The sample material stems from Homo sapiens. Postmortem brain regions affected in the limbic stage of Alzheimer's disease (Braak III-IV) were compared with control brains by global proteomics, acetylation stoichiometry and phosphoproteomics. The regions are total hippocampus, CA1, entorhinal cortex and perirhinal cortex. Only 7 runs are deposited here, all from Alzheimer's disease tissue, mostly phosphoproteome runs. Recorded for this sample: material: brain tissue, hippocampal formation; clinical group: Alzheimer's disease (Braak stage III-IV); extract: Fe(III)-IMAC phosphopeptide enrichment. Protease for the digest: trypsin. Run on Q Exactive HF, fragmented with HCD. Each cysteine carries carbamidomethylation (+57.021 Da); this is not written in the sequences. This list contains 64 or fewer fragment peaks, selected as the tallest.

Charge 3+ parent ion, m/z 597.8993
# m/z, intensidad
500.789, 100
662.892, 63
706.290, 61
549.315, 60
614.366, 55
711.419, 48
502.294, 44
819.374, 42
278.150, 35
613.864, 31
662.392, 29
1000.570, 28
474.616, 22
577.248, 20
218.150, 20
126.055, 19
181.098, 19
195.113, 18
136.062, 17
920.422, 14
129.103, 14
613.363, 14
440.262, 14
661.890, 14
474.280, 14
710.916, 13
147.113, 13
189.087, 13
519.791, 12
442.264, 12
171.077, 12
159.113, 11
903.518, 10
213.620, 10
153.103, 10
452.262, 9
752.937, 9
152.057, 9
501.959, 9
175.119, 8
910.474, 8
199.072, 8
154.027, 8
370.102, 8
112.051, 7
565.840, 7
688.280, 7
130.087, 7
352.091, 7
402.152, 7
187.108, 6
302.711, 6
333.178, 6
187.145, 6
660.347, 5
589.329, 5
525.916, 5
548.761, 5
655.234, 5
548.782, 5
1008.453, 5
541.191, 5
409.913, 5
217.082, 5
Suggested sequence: ESSDS[Phospho]ANTTIEDEDAK (toss-up, 50%) / ESS[Phospho]DSANTTIEDEDAK (long shot, 35%) / ES[Phospho]SDSANTTIEDEDAK (long shot, 5%)
Protein: Calcium/calmodulin-dependent protein kinase type II subunit beta (CAMK2B, Q13554)
Protein positions: 393-408
Measured neutral mass: 1790.676 Da
Peak identities under the best match:
147.113: y1
218.150: y2
333.178: y3
577.248: y5
706.290: y6
819.374: y7
920.422: y8
217.082: b2
129.103: y1-H2O
130.087: y1-NH3
688.280: y6-H2O
199.072: b2-H2O
189.087: a2